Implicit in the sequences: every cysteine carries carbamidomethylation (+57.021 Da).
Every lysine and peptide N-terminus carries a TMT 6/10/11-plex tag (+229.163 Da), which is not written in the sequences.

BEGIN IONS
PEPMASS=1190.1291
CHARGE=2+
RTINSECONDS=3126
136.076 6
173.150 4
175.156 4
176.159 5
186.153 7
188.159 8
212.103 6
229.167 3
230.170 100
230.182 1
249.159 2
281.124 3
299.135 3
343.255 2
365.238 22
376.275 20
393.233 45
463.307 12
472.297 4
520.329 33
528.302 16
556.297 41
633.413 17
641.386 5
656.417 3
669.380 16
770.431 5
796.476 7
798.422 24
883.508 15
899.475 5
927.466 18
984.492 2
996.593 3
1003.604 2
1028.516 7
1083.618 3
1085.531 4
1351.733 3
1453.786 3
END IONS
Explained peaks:
- y1 +K, 376.275
- y2 +S, 463.307
- y3 +G, 520.329
- y4 +L, 633.413
- y5 +Y, 796.476
- y6 +S, 883.508
- y7 +I, 996.593
- y8 +S, 1083.618
- y11 +GPN, 1351.733
- b1 +Y, 393.233
- b2 +Y, 556.297
- b3 +L, 669.380
- b4 +E, 798.422
- b5 +E, 927.466
- b6 +T, 1028.516
- b7 +G, 1085.531
- a1, 365.238
- a2, 528.302
- a3, 641.386
- a4, 770.431
- a5, 899.475
- int. PN, 212.103
- int. PNS-H2O, 281.124
- int. PNS, 299.135
- Y immonium, 136.076
- whole tag, 230.170
Proposed peptide: YYLEETGPNSISYLGSK - very high
Modifications: only the fixed ones
Formula: C103[13C]8H169N21[15N]2O34
Calculated monoisotopic mass: 2378.2411 Da
Error: +1.1 ppm
Bonds covered: 15 of 16
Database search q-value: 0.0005
Protein: Malonyl-CoA decarboxylase, mitochondrial (Mlycd, Q99J39)
Residues: 455-471
Taxon: Mus musculus

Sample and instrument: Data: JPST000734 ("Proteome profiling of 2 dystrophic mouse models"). The sample derives from Mus musculus. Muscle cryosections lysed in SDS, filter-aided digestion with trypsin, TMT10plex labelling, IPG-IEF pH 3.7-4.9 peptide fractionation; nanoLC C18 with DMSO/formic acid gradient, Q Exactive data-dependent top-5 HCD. Recorded for this sample: strain: C57BL/6 background; material: tibialis anterior muscle; health: mixed: healthy and Duchenne muscular dystrophy models; multiplexed genotypes: wild type, mdx, mdx52 (3 mice each); fraction: IEF fraction 52. Proteins were proteolysed with trypsin. Acquisition: HCD on Q Exactive.